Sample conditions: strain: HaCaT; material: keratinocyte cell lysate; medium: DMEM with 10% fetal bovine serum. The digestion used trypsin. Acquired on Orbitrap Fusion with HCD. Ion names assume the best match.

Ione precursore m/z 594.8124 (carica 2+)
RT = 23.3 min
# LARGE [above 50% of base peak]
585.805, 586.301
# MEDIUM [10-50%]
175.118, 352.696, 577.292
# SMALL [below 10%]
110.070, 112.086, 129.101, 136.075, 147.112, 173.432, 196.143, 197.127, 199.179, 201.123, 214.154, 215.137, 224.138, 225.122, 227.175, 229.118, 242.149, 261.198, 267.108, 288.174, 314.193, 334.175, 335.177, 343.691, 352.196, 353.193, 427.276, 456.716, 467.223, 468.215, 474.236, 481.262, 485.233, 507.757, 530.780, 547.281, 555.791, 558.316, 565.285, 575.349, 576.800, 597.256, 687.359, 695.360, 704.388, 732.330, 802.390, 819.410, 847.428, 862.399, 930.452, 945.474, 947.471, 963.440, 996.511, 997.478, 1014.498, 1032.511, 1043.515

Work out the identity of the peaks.
immonium R-NH3 112.086
y(1) 175.118
a(2) 214.154
b(2)-H2O 224.138
b(2)-NH3 225.122
b(2) 242.149
y(4)^2+ 288.174
y(2)-NH3 314.193
y(5)-H2O^2+ 343.691
b(3)-H2O 352.196
y(5)^2+ 352.696
y(3)-NH3 427.276
b(4)-H2O 467.223
y(7)^2+ 474.236
b(4) 485.233
b(8)^2+ 507.757
y(8)^2+ 530.780
y(4)-NH3 558.316
y(4) 575.349
p-H2O^2+ 585.805
p-NH3^2+ 586.301
b(5)-NH3 597.256
y(5)-NH3 687.359
y(5) 704.388
y(6)-NH3 802.390
y(6) 819.410
y(7)-NH3 930.452
y(7) 947.471
b(8)-NH3 997.478
b(8) 1014.498
y(8)-NH3 1043.515

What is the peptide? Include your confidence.
- QLQDEMLRR	confident

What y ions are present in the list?
y1, y4, y5, y6, y7 and y8.

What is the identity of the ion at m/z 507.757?
That peak, m/z 507.757, is b(8)^2+: the first 8 residues (QLQDEMLR), charge 2+.

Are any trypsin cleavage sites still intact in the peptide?
The chain stayed uncut after R8, which makes 1.